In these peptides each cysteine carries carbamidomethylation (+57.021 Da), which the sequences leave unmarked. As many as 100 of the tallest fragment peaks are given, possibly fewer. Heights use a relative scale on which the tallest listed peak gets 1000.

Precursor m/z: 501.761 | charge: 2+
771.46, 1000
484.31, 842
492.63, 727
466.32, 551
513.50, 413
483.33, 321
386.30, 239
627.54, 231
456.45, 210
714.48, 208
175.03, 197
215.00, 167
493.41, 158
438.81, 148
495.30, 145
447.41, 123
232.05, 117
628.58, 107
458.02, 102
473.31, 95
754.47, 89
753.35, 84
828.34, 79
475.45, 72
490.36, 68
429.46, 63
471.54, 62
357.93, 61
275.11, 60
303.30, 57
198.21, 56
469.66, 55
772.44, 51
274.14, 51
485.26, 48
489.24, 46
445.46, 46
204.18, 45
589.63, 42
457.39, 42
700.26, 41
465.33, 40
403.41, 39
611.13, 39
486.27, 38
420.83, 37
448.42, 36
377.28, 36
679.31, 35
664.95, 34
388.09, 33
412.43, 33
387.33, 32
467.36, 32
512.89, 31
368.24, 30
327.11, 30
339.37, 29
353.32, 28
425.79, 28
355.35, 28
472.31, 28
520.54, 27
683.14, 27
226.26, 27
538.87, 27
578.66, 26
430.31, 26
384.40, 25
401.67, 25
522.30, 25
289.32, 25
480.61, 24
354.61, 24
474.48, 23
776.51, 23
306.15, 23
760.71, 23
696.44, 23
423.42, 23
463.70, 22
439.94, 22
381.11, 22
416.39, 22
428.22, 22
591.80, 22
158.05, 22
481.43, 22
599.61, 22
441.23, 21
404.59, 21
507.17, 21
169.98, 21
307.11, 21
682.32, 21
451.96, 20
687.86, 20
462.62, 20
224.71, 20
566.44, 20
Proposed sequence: ACGSNPLKR
Conf.: 0.99
Competing matches: none
Modified residues: only the fixed ones
Chemical formula: C40H71N15O13S
Monoisotopic mass: 1001.5076 Da
Share of listed intensity explained: 49%
Backbone bonds with an ion: 8 of 8
Protein: H/ACA ribonucleoprotein complex subunit DKC1 (DKC1, O60832)
Residues whose order the peaks leave open: none
Ions assigned:
- 175.03: y1
- 204.18: a2
- 232.05: b2
- 303.30: y2
- 386.30: y7^2+
- 416.39: y3
- 466.32: y8^2+
- 473.31: b5-NH3
- 474.48: b5-NH3 isotope
- 492.63: p-H2O^2+
- 513.50: y4
- 627.54: y5
- 628.58: y5 isotope
- 682.32: b7-H2O
- 696.44: y6-H2O
- 700.26: b7
- 714.48: y6
- 754.47: y7-NH3
- 771.46: y7
- 772.44: y7 isotope
- 828.34: b8

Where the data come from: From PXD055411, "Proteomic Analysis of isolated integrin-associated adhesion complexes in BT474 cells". Sample from Homo sapiens. Experimental condition: strain: BT474; material: isolated integrin-associated adhesion complexes. The instrument was LTQ FT. Fragment m/z values are accurate only to about 0.5.